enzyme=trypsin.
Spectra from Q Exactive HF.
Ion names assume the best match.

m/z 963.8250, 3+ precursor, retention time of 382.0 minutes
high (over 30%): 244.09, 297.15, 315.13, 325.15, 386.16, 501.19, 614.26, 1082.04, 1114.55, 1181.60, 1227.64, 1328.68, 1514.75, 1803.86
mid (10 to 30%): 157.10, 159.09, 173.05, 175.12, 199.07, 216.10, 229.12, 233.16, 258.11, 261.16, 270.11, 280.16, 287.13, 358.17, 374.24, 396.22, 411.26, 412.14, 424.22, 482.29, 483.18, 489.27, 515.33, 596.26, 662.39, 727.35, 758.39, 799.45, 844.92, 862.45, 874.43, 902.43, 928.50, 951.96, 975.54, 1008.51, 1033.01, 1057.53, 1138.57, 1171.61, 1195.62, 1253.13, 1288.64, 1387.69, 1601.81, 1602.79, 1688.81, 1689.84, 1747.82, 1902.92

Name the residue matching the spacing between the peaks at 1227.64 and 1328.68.
The residue matching the gap of 101.04 is threonine (T), residue mass 101.05.

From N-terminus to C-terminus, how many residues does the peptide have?
26 amino acid residues.

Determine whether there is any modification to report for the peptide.
Yes. Modification list: deamidation on N1.

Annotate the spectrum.
y(1) +R 175.12, y(4) +QLV 515.33, y(5) +F 662.39, y(6) +H 799.45, y(7) +E 928.50, y(8) +E 1057.53, y(9) +G 1114.55, y(10) +I 1227.64, y(11) +T 1328.68, y(12) +W 1514.75, y(13) +S 1601.81, y(14) +S 1688.81, y(14) 2+ 844.92, y(15) +D 1803.86, y(15) 2+ 902.43, y(16) +V 1902.92, y(16) 2+ 951.96, y(17) 2+ +L 1008.51, y(18) 2+ +F 1082.04, y(19) 2+ +I 1138.57, y(25) 2+ 1387.69, b(2) +N[Deamidated]G 173.05, b(3) +A 244.09, b(4) +A 315.13, b(5) +A 386.16, b(6) +D 501.19, b(7) +I 614.26, b(8) +I 727.35, b(9) +F 874.43, b(13) 1288.64, b(6)-H2O 483.18, b(7)-H2O 596.26, a(3) 216.10, a(4) 287.13, a(5) 358.17, int DI 229.12, int IF-CO 233.16, int AAD 258.11, int IF 261.16, int IIF 374.24, int DIIF 489.27, Imm-W 159.09

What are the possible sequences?
N[Deamidated]GAAADIIFLVDSSWTIGEEHFQLVR
Assignment confidence: 99%

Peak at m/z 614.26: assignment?
That's b(7) at m/z 614.26, in other words the first 7 residues (NGAAADI), charge 1+.

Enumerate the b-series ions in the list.
b2, b3, b4, b5, b6, b7, b8, b9 and b13.

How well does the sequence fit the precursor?
Computed m/z 963.8188, giving +6.5 ppm error.

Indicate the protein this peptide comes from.
Collagen alpha-3(VI) chain (COL6A3, P12111), residues 34 to 59.